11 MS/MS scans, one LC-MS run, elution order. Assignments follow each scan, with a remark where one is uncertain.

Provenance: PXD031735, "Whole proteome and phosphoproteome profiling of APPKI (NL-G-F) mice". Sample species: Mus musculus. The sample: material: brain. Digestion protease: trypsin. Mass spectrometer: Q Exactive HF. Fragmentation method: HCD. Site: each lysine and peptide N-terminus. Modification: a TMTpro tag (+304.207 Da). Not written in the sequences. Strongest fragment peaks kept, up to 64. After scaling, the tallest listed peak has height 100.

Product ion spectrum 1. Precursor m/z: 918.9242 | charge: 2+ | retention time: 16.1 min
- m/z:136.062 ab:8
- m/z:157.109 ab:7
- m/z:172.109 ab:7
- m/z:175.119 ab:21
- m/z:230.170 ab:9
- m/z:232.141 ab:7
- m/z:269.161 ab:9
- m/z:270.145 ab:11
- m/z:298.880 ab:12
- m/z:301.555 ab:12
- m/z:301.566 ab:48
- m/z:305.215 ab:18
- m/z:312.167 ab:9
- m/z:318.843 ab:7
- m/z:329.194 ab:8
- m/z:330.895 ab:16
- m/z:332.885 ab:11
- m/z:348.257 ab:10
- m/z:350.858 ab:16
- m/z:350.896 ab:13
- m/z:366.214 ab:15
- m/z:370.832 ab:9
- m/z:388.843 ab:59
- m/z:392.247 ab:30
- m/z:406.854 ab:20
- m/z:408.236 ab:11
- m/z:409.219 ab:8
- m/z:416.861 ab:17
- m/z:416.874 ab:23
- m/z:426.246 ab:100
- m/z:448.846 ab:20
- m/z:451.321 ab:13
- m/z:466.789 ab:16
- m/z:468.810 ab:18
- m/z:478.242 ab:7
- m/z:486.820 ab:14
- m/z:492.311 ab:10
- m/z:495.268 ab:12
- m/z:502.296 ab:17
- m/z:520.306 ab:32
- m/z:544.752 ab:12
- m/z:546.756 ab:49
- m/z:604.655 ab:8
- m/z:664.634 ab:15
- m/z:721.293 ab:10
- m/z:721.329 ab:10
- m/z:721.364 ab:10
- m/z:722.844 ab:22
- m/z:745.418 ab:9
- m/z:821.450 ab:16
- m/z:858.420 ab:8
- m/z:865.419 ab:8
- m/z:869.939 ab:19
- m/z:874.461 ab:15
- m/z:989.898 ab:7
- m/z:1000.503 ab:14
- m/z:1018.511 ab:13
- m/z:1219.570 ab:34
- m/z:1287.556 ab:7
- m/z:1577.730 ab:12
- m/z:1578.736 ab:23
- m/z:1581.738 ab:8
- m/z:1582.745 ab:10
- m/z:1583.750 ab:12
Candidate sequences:
1. SQPGAEGSPES(+79.97)PPGR: firm, 99%
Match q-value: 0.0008; Protein match: Muscarinic acetylcholine receptor M1 (Chrm1, P12657)
Peak assignments: 157.109 is y1-H2O+; 175.119 is y1+; 232.141 is y2+; 305.215 is whole tag; 312.167 is y3-NH3+; 329.194 is y3+; 392.247 is b1+; 408.236 is y4-H2O+; 409.219 is y4-NH3+; 426.246 is y4+; 492.311 is a2+; 495.268 is y5-H3PO4+; 502.296 is b2-H2O+; 520.306 is b2+; 721.364 is y7-H3PO4+; 745.418 is b5+; 865.419 is y9-H3PO4+; 869.939 is precursor-H3PO4++; 874.461 is b6+; 1000.503 is b8-H2O+; 1018.511 is b8+; 1219.570 is y13-H3PO4+

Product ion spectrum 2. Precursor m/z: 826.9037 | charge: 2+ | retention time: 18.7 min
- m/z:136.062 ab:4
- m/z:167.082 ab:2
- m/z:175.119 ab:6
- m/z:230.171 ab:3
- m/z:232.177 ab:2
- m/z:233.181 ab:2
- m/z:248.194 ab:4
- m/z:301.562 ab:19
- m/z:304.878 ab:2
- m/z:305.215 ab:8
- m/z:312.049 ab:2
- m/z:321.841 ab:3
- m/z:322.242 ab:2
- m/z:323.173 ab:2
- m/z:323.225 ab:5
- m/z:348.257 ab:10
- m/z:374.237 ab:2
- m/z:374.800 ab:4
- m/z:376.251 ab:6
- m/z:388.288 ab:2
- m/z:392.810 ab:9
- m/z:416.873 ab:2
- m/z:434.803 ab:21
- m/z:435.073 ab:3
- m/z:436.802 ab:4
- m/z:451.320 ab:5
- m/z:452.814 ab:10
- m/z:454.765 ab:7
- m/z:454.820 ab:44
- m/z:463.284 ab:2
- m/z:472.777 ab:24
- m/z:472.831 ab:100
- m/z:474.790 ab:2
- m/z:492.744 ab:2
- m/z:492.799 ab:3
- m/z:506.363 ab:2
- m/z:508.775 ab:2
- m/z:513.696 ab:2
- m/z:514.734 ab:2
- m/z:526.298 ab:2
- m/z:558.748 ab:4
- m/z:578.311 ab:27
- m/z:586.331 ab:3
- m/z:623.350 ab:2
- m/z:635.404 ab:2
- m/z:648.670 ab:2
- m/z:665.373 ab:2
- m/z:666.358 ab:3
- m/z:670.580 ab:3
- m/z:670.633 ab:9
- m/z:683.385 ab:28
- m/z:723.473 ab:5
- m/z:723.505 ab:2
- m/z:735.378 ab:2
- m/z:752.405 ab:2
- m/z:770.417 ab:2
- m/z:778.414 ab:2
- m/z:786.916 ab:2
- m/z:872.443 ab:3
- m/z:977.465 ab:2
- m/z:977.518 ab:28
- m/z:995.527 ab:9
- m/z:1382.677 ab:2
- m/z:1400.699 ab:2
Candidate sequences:
1. ASDPQS(+79.97)PPQVSR: firm, 99%
Protein match: Serine/threonine-protein kinase TAO1 (Taok1, Q5F2E8)
Peak assignments: 175.119 is y1+; 305.215 is whole tag; 323.173 is internal PPQ; 348.257 is a1+; 376.251 is b1+; 463.284 is b2+; 578.311 is b3+; 586.331 is y5+; 665.373 is y6-H2O+; 666.358 is y6-NH3+; 683.385 is y6+; 752.405 is y7-H3PO4+; 872.443 is b6-H3PO4+; 977.518 is y9-H3PO4+

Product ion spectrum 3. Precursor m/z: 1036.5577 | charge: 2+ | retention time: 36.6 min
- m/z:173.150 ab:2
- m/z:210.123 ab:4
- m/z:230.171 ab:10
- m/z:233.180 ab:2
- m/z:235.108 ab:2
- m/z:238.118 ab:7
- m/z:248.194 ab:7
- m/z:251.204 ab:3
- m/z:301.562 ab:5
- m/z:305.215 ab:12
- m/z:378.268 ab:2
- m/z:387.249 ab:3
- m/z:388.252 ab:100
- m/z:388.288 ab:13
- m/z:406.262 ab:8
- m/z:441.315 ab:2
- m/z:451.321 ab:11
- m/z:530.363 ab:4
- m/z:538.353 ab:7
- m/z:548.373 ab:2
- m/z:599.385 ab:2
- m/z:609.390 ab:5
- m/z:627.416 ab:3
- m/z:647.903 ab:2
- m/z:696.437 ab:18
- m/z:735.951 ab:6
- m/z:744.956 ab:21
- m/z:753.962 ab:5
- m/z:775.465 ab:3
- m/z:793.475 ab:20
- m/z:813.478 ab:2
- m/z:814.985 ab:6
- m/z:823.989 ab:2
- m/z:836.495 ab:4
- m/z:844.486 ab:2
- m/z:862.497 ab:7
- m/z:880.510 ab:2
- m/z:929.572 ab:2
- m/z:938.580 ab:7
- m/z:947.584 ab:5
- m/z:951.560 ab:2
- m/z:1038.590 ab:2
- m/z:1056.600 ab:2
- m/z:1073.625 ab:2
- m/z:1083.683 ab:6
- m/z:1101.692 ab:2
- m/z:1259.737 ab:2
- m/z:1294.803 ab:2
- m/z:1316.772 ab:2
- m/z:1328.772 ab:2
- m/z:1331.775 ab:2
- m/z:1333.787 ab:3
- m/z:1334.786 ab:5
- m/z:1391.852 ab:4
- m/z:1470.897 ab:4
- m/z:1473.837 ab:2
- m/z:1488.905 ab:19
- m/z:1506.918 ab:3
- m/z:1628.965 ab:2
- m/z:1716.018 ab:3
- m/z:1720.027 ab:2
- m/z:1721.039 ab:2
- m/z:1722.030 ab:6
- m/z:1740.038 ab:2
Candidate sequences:
1. T(+79.97)PPKS(+79.97)PSASK: good, 90%
2. T(+79.97)PPKSPS(+79.97)ASK: speculative, 10%
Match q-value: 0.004; Protein match: Microtubule-associated protein tau (Mapt, P10637)
Peak assignments under the best match: 305.215 is whole tag; 451.321 is y1+; 538.353 is y2+; 609.390 is y3+; 627.416 is internal PPK; 647.903 is y7-H3PO4++; 696.437 is y8-H3PO4++; 744.956 is y9-H3PO4++; 775.465 is y5-H2O+; 793.475 is y5+; 862.497 is y6-H3PO4+; 1294.803 is y7-H3PO4+; 1391.852 is y8-H3PO4+; 1488.905 is y9-H3PO4+

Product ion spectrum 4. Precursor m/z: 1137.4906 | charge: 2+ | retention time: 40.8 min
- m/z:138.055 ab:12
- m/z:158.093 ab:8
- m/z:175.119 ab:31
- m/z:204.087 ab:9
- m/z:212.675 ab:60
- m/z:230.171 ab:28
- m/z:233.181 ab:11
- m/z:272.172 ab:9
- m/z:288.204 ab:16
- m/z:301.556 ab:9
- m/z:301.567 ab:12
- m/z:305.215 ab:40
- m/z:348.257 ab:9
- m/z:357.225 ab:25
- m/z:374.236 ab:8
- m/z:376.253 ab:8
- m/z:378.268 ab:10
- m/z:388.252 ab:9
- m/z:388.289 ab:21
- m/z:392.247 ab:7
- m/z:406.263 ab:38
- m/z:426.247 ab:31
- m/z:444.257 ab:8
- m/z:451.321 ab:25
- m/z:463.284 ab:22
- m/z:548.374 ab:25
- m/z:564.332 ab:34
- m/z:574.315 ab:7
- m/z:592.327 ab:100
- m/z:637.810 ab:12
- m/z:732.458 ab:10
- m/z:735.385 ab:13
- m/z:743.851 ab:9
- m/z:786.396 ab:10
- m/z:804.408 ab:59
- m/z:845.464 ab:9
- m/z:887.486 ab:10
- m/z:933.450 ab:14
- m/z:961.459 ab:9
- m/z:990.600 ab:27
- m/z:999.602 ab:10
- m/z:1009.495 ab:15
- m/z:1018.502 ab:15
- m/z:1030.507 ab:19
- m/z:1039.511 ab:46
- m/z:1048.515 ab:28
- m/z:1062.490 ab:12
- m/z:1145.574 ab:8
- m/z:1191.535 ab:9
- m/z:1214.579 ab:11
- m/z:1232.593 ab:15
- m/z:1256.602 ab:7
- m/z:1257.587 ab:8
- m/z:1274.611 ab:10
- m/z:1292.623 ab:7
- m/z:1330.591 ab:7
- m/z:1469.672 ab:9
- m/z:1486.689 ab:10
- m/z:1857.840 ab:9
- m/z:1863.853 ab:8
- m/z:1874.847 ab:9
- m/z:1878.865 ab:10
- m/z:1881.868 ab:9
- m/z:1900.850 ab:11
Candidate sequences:
1. TGEPDEEEGT(+79.97)FRSS(+79.97)IR: fair, 75%
2. TGEPDEEEGTFRS(+79.97)S(+79.97)IR: speculative, 10%
3. TGEPDEEEGT(+79.97)FRS(+79.97)SIR: speculative, 10%
Protein match: Phospholemman (Fxyd1, Q9Z239)
Peak assignments under the best match: 158.093 is y1-NH3+; 175.119 is y1+; 288.204 is y2+; 305.215 is whole tag; 357.225 is y3-H3PO4+; 378.268 is a1+; 406.263 is b1+; 444.257 is y4-H3PO4+; 463.284 is b2+; 564.332 is a3+; 574.315 is b3-H2O+; 592.327 is b3+; 786.396 is b5-H2O+; 804.408 is b5+; 933.450 is b6+; 1062.490 is b7+; 1191.535 is b8+

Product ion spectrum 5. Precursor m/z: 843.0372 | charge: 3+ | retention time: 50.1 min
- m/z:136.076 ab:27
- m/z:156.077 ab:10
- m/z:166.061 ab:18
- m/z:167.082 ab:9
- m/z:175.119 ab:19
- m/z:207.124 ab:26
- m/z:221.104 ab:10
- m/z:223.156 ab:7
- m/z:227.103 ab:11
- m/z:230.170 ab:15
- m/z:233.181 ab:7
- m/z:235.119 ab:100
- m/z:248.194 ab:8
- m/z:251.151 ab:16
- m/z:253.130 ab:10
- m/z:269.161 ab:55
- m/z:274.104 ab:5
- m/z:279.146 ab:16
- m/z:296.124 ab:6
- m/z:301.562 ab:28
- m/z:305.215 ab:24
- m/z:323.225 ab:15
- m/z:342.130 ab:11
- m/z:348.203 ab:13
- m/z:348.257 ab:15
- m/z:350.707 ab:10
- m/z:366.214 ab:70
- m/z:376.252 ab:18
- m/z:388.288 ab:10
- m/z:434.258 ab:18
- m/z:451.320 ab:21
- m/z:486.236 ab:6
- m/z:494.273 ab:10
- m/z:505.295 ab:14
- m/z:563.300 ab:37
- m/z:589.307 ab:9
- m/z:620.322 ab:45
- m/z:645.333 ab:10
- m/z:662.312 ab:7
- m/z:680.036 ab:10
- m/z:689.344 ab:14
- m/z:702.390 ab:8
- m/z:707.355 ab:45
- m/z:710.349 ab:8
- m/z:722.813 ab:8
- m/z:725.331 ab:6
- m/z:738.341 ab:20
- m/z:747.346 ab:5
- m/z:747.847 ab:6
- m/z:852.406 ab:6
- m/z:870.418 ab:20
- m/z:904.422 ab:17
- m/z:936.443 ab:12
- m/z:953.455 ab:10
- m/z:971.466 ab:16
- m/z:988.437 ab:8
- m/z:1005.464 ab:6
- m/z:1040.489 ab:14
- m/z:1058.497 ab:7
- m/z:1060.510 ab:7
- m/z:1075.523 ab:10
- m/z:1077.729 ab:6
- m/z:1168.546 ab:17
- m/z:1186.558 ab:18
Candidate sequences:
1. AEDSYTSQHTS(+79.97)PESEGAPHL: good, 95%
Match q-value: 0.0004; Protein match: Epidermal growth factor receptor kinase substrate 8-like protein 2 (Eps8l2, Q99K30)
Peak assignments: 136.076 is immonium Y; 207.124 is internal PH-CO; 227.103 is internal PE; 235.119 is internal PH; 251.151 is y2-H2O+; 269.161 is y2+; 274.104 is internal SEG; 305.215 is whole tag; 348.203 is y3-H2O+; 348.257 is a1+; 366.214 is y3+; 376.252 is b1+; 494.273 is y5+; 505.295 is b2+; 620.322 is b3+; 662.312 is b9++; 689.344 is b4-H2O+; 707.355 is b4+; 710.349 is y7+; 747.346 is b11-H3PO4++; 747.847 is b11-H3PO4++ isotope; 852.406 is b5-H2O+; 870.418 is b5+; 936.443 is y9+; 953.455 is b6-H2O+; 971.466 is b6+; 1005.464 is y10-H3PO4+; 1040.489 is b7-H2O+; 1058.497 is b7+; 1168.546 is b8-H2O+; 1186.558 is b8+

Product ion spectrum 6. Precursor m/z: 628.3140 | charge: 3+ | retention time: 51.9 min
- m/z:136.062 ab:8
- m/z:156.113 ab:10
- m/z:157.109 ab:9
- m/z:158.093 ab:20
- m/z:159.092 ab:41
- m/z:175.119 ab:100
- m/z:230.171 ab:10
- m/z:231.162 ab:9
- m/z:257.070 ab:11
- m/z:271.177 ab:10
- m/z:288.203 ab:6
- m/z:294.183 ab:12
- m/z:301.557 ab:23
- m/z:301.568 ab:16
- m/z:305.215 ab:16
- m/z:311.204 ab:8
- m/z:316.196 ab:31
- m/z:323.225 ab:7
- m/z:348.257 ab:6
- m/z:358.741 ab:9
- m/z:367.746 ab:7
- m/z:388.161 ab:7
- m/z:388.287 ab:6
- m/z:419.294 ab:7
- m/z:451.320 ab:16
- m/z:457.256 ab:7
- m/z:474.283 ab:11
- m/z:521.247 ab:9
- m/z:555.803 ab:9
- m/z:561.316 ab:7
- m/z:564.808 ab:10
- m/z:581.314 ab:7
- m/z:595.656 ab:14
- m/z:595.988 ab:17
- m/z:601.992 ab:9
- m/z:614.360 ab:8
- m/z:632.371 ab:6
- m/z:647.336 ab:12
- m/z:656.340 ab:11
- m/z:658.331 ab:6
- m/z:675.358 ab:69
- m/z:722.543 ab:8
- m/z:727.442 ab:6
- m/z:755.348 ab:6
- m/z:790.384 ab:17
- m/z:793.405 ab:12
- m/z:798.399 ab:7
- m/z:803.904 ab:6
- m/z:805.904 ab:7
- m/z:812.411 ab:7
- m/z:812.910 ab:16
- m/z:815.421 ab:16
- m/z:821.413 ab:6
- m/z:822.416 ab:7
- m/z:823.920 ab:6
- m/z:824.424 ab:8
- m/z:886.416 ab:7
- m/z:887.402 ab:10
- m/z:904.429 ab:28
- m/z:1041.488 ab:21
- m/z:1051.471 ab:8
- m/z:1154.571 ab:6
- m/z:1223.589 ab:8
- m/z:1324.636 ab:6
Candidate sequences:
1. RTS(+79.97)LHNDNSWIR: fair, 75%
2. RT(+79.97)SLHNDNSWIR: speculative, 20%
Protein match: LIM domain only 7 (Lmo7, A0AAQ4VMW3)
Peak assignments under the best match: 157.109 is y1-H2O+; 158.093 is y1-NH3+; 159.092 is immonium W; 175.119 is y1+; 231.162 is b1++; 271.177 is y2-NH3+; 288.203 is y2+; 305.215 is whole tag; 316.196 is b3-H3PO4++; 388.161 is internal NSW; 457.256 is y3-NH3+; 474.283 is y3+; 521.247 is y8++; 555.803 is b7-H3PO4++; 561.316 is y4+; 595.656 is precursor-H3PO4+++; 595.988 is precursor-H3PO4+++ isotope; 656.340 is b9-H3PO4++; 658.331 is y5-NH3+; 675.358 is y5+; 790.384 is y6+; 886.416 is y7-H2O+; 887.402 is y7-NH3+; 904.429 is y7+; 1041.488 is y8+; 1154.571 is y9+; 1223.589 is y10-H3PO4+; 1324.636 is y11-H3PO4+

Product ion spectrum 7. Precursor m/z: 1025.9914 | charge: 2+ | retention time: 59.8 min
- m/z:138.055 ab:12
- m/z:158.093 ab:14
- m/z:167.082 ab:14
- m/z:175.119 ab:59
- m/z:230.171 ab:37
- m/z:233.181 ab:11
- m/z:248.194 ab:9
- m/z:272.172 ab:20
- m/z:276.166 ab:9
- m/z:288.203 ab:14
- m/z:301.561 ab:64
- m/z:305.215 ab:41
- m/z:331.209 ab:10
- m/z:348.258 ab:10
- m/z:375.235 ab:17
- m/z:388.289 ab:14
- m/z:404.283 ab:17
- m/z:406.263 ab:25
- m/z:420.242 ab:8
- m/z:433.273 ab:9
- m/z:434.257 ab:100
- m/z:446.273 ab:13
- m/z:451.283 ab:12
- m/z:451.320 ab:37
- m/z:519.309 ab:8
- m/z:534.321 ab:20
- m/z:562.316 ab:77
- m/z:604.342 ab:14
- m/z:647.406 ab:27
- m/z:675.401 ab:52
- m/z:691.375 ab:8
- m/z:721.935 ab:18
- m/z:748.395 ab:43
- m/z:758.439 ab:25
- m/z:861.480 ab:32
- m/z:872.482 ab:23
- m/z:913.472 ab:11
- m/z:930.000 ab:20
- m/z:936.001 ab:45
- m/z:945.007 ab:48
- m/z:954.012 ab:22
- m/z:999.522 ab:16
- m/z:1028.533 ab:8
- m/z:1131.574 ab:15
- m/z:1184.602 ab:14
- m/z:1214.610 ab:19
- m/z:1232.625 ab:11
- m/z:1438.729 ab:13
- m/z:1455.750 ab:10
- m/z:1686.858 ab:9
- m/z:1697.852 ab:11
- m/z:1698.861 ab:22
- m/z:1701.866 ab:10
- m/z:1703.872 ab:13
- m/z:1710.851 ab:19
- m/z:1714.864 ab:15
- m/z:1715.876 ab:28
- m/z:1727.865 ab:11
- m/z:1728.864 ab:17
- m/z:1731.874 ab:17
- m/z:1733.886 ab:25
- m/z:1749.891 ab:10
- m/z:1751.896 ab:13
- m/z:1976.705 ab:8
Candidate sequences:
1. EQLM(+15.99)NS(+79.97)SLGSGTASLR: tentative, 55%
2. EQLM(+15.99)NSS(+79.97)LGSGTASLR: tentative, 45%
Protein match: Disks large homolog 4 (Dlg4, Q62108)
Peak assignments under the best match: 158.093 is y1-NH3+; 175.119 is y1+; 288.203 is y2+; 305.215 is whole tag; 375.235 is y3+; 406.263 is a1+; 434.257 is b1+; 446.273 is y4+; 534.321 is a2+; 562.316 is b2+; 604.342 is y6+; 647.406 is a3+; 675.401 is b3+; 691.375 is y7+; 748.395 is y8+; 758.439 is b4-CH4SO+; 861.480 is y9+; 872.482 is b5-CH4SO+; 1131.574 is y12-H3PO4+

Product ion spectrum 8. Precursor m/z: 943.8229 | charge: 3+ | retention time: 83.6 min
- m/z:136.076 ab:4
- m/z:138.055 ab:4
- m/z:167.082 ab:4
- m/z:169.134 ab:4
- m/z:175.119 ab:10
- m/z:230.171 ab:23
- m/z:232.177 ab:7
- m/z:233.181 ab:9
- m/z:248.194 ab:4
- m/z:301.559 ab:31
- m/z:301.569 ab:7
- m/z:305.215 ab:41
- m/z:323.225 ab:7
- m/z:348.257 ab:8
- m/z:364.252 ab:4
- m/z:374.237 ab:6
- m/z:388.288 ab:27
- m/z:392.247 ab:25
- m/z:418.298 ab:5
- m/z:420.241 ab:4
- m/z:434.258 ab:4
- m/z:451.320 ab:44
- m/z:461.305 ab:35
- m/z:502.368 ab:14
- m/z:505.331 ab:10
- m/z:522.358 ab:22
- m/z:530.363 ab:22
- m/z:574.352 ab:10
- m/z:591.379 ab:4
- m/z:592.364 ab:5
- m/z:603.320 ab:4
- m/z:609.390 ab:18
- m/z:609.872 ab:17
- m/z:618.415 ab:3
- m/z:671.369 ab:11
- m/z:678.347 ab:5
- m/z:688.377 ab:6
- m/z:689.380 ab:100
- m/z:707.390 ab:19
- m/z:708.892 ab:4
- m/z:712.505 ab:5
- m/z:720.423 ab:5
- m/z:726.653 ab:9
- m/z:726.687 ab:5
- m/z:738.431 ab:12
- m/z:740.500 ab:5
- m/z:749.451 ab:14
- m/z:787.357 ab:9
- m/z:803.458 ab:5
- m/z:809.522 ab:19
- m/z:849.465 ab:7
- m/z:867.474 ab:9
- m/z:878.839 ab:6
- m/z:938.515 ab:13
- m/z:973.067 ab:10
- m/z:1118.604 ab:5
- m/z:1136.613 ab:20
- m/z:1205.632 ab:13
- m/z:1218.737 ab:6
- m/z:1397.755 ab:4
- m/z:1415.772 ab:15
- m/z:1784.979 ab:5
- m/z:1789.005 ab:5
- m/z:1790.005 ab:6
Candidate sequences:
1. SLS(+79.97)DPKPLS(+79.97)PTAEESAK: firm, 98%
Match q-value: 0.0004; Protein match: Protein bassoon (Bsn, O88737)
Peak assignments: 305.215 is whole tag; 364.252 is a1+; 392.247 is b1+; 451.320 is y1+; 502.368 is internal PK-CO; 505.331 is b2+; 522.358 is y2+; 530.363 is internal PK; 574.352 is b3-H3PO4+; 591.379 is y3-H2O+; 592.364 is y3-NH3+; 603.320 is y9-H3PO4++; 609.390 is y3+; 609.872 is b6-H3PO4++; 689.380 is b4-H3PO4+; 707.390 is b7++; 720.423 is y4-H2O+; 738.431 is y4+; 740.500 is internal PKPL; 787.357 is b4+; 849.465 is y5-H2O+; 867.474 is y5+; 938.515 is y6+; 973.067 is y13-H3PO4++; 1118.604 is y8-H2O+; 1136.613 is y8+; 1205.632 is y9-H3PO4+; 1218.737 is b6-H3PO4+; 1415.772 is y11-H3PO4+

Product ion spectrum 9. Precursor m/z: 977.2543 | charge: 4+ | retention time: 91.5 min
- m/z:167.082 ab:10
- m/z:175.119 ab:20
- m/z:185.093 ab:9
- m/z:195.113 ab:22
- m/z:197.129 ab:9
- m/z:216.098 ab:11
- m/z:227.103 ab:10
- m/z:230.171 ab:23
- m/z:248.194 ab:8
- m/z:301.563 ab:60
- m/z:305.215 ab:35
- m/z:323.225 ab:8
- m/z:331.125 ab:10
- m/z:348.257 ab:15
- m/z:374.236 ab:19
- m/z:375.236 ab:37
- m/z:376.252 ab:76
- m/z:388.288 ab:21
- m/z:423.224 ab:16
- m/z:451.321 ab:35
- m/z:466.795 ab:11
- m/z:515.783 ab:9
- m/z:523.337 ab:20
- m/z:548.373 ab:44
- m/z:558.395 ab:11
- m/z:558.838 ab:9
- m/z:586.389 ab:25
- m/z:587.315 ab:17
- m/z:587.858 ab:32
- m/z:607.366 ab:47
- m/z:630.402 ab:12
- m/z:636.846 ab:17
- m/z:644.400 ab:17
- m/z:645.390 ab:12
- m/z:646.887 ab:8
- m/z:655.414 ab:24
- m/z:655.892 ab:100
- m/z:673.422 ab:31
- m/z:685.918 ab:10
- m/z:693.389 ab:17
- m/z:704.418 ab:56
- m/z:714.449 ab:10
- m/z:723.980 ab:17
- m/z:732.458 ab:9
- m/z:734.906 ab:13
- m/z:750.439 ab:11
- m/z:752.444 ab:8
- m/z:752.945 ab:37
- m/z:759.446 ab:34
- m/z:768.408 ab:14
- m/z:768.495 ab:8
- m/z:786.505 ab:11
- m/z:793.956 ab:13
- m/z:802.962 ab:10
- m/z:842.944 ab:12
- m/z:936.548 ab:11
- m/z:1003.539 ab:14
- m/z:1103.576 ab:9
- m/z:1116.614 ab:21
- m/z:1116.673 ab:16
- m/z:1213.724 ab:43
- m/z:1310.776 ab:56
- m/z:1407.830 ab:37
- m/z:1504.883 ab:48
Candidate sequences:
1. S(+79.97)KGS(+79.97)LEITESQSADAEPPPPPKPDLSR: good, 90%
Protein match: Palmitoyltransferase ZDHHC5 (Zdhhc5, Q8VDZ4)
Peak assignments: 175.119 is y1+; 305.215 is whole tag; 375.236 is y3+; 515.783 is b4-H3PO4++; 558.838 is y7++; 587.315 is y5+; 607.366 is y8++; 636.846 is b6-H3PO4++; 645.390 is internal KPD; 646.887 is y9-H2O++; 655.892 is y9++; 693.389 is b7-H3PO4++; 704.418 is y10++; 752.945 is y11++; 936.548 is internal PPPKPD; 1116.673 is y7+; 1213.724 is y8+; 1310.776 is y9+; 1407.830 is y10+; 1504.883 is y11+

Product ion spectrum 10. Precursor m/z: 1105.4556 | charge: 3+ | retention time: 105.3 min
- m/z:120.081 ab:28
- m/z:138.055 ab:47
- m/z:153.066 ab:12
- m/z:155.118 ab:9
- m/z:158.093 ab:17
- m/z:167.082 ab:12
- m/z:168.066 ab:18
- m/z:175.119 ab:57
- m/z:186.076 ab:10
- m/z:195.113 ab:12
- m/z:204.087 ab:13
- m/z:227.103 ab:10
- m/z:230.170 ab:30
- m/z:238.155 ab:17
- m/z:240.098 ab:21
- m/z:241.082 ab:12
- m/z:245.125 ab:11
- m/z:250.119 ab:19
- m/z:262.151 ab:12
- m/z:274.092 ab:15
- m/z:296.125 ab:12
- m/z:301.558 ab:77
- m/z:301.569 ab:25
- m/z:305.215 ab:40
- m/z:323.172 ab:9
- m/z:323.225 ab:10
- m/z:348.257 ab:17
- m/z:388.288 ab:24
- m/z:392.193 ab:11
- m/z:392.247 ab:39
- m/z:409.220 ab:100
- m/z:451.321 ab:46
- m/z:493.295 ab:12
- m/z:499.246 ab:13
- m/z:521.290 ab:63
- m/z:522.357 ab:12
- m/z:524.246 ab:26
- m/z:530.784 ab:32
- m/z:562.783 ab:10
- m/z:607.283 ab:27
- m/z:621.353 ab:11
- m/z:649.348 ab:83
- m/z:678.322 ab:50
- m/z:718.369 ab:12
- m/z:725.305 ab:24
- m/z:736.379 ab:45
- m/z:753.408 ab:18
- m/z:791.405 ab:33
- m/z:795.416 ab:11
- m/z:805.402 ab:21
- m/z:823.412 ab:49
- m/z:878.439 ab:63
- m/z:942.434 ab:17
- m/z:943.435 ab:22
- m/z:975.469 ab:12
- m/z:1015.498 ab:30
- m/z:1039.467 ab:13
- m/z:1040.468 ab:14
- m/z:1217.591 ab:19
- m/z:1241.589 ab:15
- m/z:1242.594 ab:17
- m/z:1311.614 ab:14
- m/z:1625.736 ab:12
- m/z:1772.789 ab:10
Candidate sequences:
1. SEQSSMS(+79.97)IEFGQES(+79.97)PEHSFAMDFSR: tentative, 50%
2. SEQSSMS(+79.97)IEFGQESPEHS(+79.97)FAMDFSR: speculative, 35%
Protein match: Microtubule-associated protein 1B (Map1b, B2RQQ5)
Peak assignments under the best match: 120.081 is immonium F; 158.093 is y1-NH3+; 175.119 is y1+; 245.125 is y2-NH3+; 262.151 is y2+; 305.215 is whole tag; 392.193 is y3-NH3+; 392.247 is b1+; 409.220 is y3+; 493.295 is a2+; 521.290 is b2+; 524.246 is y4+; 621.353 is a3+; 649.348 is b3+; 718.369 is b4-H2O+; 736.379 is b4+; 795.416 is a5+; 805.402 is b5-H2O+; 823.412 is b5+

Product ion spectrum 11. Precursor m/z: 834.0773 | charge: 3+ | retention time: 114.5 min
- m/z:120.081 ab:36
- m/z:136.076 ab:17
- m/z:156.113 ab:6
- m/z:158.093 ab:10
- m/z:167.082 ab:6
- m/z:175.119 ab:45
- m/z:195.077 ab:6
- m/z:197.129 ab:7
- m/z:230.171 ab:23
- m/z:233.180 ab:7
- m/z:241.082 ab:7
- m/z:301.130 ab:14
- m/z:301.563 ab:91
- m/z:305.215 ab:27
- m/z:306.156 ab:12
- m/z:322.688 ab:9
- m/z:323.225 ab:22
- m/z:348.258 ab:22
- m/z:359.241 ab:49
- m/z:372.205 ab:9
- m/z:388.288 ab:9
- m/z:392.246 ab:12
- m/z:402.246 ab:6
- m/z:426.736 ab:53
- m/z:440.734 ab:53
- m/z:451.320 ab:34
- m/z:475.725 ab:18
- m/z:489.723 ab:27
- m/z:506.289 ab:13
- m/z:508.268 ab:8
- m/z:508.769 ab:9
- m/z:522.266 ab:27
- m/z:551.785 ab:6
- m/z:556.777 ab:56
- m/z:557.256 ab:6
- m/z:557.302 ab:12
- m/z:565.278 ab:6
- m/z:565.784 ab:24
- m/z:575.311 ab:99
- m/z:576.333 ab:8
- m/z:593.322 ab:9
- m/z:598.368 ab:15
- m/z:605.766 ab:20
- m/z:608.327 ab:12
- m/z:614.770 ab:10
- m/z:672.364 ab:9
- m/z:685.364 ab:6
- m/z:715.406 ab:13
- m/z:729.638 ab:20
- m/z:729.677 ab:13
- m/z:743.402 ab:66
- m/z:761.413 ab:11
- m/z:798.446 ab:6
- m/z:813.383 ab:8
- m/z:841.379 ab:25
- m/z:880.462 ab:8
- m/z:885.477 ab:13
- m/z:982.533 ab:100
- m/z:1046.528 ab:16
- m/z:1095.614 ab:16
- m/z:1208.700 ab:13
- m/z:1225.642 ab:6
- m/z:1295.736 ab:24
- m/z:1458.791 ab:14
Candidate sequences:
1. SNS(+79.97)PAHYSLLPSLQM(+15.99)DALR: firm, 99%
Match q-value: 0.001; Protein match: Connector enhancer of kinase suppressor of ras 2 (Cnksr2, Q80YA9)
Peak assignments: 136.076 is immonium Y; 158.093 is y1-NH3+; 175.119 is y1+; 305.215 is whole tag; 306.156 is internal PAH; 359.241 is y3+; 392.246 is b1+; 440.734 is b6-H3PO4++; 489.723 is b6++; 506.289 is b2+; 522.266 is b7-H3PO4++; 557.302 is y5-CH4SO+; 565.784 is b8-H3PO4++; 575.311 is b3-H3PO4+; 605.766 is b8-H2O++; 614.770 is b8++; 672.364 is b4-H3PO4+; 685.364 is y6-CH4SO+; 743.402 is b5-H3PO4+; 798.446 is y7-CH4SO+; 813.383 is a5+; 841.379 is b5+; 880.462 is b6-H3PO4+; 885.477 is y8-CH4SO+; 982.533 is y9-CH4SO+; 1046.528 is y9+; 1095.614 is y10-CH4SO+; 1208.700 is y11-CH4SO+; 1295.736 is y12-CH4SO+; 1458.791 is y13-CH4SO+